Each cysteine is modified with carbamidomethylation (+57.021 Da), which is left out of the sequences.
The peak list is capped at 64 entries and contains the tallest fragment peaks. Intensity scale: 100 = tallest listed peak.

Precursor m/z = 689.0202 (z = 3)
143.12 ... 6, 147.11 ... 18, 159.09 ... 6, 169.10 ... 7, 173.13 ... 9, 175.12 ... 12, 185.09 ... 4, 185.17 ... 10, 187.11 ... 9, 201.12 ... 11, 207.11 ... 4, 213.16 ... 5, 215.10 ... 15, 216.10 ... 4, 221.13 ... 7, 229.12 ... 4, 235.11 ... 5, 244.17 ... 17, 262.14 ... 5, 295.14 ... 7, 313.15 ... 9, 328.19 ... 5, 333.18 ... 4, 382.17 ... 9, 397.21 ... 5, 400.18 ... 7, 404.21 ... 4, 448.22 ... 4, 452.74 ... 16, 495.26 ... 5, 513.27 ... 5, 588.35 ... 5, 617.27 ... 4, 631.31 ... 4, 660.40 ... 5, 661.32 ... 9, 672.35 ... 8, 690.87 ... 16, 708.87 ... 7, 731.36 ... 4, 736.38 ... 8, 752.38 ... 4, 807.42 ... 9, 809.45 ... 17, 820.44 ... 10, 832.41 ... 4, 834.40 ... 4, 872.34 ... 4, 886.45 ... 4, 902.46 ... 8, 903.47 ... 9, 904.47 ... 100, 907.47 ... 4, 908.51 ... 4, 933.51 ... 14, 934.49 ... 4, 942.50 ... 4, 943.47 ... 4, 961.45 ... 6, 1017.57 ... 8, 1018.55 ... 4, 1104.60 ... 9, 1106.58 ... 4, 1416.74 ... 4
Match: VDLSFSPSQSLPASHAH(+15.99)LR
How sure: 0.40
Alternative assignments: VDLSFSPSQSLPASH(+15.99)AHLR, probability 0.35
Marked peaks for the leading candidate:
143.12 ... 6 unknown, 147.11 ... 18 unknown, 159.09 ... 6 unknown, 169.10 ... 7 int. PA, 173.13 ... 9 int. LS-CO, 175.12 ... 12 y1, 185.09 ... 4 int. SP, 185.17 ... 10 unknown, 187.11 ... 9 a2, 201.12 ... 11 int. LS, 207.11 ... 4 int. SF-CO, 213.16 ... 5 unknown, 215.10 ... 15 b2, 216.10 ... 4 unknown, 221.13 ... 7 y3^2, 229.12 ... 4 int. DL, 235.11 ... 5 int. SF, 244.17 ... 17 unknown, 262.14 ... 5 unknown, 295.14 ... 7 int. PSQ-H2O, 313.15 ... 9 int. PSQ, 328.19 ... 5 b3, 333.18 ... 4 unknown, 382.17 ... 9 unknown, 397.21 ... 5 b4-H2O, 400.18 ... 7 int. SPSQ, 404.21 ... 4 y7^2, 448.22 ... 4 unknown, 452.74 ... 16 y8^2, 495.26 ... 5 unknown, 513.27 ... 5 int. PSQSL, 588.35 ... 5 unknown, 617.27 ... 4 int. PASHAH(+15.99), 631.31 ... 4 b6-H2O, 660.40 ... 5 unknown, 661.32 ... 9 unknown, 672.35 ... 8 unknown, 690.87 ... 16 unknown, 708.87 ... 7 y13^2, 731.36 ... 4 unknown, 736.38 ... 8 y6, 752.38 ... 4 y14^2, 807.42 ... 9 y7, 809.45 ... 17 unknown, 820.44 ... 10 unknown, 832.41 ... 4 unknown, 834.40 ... 4 unknown, 872.34 ... 4 unknown, 886.45 ... 4 y8-H2O, 902.46 ... 8 unknown, 903.47 ... 9 unknown, 904.47 ... 100 y8, 907.47 ... 4 unknown, 908.51 ... 4 unknown, 933.51 ... 14 unknown, 934.49 ... 4 unknown, 942.50 ... 4 unknown, 943.47 ... 4 b9-H2O, 961.45 ... 6 b9, 1017.57 ... 8 y9, 1018.55 ... 4 unknown, 1104.60 ... 9 y10, 1106.58 ... 4 unknown, 1416.74 ... 4 y13

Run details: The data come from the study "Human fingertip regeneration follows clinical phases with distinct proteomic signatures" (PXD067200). The sample was sourced from Homo sapiens. Recorded for this sample: material: wound fluid; clinical group: fingertip amputation wound; treatment: silicone finger cap. The protease used was trypsin. Data were collected on Q Exactive HF.